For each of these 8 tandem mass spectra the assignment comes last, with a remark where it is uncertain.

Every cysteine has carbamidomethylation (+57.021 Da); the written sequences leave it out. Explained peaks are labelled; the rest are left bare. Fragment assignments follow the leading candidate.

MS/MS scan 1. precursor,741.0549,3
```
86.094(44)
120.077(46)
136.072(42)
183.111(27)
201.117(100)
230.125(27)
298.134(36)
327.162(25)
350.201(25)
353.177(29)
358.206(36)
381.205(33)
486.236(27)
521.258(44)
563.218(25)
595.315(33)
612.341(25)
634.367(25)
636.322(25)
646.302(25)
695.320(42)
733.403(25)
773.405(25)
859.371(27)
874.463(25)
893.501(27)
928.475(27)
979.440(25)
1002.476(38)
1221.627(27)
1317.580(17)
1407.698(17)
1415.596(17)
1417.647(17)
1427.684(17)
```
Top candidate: no confident match

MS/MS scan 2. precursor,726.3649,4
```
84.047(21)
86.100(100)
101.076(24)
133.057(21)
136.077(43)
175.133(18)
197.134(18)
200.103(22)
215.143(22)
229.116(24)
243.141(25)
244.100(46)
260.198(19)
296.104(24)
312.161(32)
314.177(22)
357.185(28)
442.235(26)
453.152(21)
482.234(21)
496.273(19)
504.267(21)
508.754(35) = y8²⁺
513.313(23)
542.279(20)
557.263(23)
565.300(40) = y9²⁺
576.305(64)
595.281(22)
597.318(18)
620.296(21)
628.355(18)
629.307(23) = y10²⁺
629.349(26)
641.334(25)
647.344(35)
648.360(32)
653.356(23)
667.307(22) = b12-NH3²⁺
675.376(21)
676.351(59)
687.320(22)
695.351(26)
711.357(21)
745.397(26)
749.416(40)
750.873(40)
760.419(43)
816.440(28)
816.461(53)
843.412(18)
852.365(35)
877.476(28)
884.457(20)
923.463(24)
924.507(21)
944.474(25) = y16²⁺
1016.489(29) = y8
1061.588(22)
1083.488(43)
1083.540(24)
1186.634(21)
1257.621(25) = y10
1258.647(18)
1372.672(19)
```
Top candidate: RSCPSSLQVTSFPVVQLHMNRTAMR (0.25)

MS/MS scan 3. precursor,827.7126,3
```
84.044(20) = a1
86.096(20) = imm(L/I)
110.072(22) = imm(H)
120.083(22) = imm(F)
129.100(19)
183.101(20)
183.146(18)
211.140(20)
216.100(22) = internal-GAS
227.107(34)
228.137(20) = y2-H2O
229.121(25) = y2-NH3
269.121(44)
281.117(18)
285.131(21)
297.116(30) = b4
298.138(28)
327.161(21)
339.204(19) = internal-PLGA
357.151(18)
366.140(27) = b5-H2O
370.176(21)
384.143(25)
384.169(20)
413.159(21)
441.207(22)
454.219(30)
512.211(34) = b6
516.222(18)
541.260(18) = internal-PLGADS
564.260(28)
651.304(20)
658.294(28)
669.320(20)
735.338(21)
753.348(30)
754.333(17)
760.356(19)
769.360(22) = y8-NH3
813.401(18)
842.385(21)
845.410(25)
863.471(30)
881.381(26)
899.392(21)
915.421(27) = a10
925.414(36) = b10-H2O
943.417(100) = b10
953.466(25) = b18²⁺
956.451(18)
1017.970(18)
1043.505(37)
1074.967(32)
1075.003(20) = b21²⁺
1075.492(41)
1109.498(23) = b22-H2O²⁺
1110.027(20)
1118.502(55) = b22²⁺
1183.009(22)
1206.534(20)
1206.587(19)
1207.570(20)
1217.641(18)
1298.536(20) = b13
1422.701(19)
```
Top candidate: (-17.03)-QGGASQSDKTPEELFHPLGADSQV (0.60)

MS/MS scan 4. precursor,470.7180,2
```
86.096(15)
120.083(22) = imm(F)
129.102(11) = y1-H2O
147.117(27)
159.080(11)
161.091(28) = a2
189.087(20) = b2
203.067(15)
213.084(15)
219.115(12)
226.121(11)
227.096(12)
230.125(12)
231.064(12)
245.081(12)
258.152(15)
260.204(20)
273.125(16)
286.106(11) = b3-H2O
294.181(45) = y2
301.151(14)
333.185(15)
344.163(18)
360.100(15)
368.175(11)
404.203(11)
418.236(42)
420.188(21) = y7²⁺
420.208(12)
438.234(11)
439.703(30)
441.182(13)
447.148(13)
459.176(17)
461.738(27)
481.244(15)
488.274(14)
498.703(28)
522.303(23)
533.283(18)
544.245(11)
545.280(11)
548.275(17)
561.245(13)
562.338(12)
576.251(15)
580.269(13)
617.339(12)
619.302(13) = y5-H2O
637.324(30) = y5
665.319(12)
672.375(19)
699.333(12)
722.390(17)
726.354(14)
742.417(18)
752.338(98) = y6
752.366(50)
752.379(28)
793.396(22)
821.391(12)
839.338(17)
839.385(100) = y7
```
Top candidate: TSDDEVFK (0.55)

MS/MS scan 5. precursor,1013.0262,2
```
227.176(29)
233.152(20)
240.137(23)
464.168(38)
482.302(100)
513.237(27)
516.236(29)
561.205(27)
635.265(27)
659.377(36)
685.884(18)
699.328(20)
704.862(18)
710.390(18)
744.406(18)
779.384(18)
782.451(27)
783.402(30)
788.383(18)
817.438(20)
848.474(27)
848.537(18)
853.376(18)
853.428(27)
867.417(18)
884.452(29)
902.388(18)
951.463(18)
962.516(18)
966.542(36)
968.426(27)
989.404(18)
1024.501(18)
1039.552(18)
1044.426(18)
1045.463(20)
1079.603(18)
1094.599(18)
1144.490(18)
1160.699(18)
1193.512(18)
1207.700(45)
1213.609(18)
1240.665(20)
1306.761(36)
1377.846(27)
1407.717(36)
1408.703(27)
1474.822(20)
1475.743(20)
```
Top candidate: no peptide assigned

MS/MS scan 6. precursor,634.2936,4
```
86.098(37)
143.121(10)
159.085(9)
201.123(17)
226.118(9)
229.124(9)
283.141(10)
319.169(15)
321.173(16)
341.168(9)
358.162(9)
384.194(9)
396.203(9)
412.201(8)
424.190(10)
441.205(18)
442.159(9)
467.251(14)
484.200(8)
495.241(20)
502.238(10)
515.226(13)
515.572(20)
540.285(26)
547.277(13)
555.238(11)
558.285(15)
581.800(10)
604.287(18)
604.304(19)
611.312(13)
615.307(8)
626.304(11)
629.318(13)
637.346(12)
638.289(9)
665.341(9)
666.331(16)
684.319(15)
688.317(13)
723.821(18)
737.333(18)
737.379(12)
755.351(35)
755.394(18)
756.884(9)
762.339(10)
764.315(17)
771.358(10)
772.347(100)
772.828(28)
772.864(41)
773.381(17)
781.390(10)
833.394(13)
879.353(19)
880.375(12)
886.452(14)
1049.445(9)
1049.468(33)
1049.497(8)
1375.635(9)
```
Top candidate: unidentified

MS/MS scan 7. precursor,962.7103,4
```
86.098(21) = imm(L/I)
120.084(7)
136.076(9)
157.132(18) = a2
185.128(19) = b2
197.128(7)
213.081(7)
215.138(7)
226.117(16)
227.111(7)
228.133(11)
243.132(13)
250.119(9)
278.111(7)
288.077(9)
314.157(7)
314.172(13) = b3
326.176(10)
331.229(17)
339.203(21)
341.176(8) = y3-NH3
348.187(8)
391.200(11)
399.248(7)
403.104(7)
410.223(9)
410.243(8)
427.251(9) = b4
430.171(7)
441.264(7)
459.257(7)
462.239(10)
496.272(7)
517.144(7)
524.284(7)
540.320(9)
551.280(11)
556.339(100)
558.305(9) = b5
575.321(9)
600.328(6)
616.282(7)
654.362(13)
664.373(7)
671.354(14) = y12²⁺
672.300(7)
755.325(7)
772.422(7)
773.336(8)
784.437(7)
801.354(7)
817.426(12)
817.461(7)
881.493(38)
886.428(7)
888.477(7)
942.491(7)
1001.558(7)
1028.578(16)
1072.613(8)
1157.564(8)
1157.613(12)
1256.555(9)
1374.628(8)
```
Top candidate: ALELMDM(+15.99)QTFKAEPPEKPSAFEPAIEMQKSVPNK (0.15); or ALELM(+15.99)DMQTFKAEPPEKPSAFEPAIEMQKSVPNK (0.15)
The site of the modification is ambiguous.

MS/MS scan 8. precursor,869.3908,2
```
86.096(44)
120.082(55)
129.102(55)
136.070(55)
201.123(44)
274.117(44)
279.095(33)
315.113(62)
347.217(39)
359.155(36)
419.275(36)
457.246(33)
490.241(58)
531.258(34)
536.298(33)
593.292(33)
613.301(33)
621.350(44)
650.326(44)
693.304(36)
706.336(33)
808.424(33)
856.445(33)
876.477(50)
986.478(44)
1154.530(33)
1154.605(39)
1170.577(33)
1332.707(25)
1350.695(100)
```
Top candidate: unidentified

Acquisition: Sample species: Homo sapiens. One-shot shotgun proteome profiling of a human induced pluripotent stem cell line without prefractionation, using a long monolithic silica C18 capillary column and a long gradient. Measurements were made in triplicate to build a customised protein database. The proteins were cleaved with trypsin. Acquisition was done on TripleTOF 5600.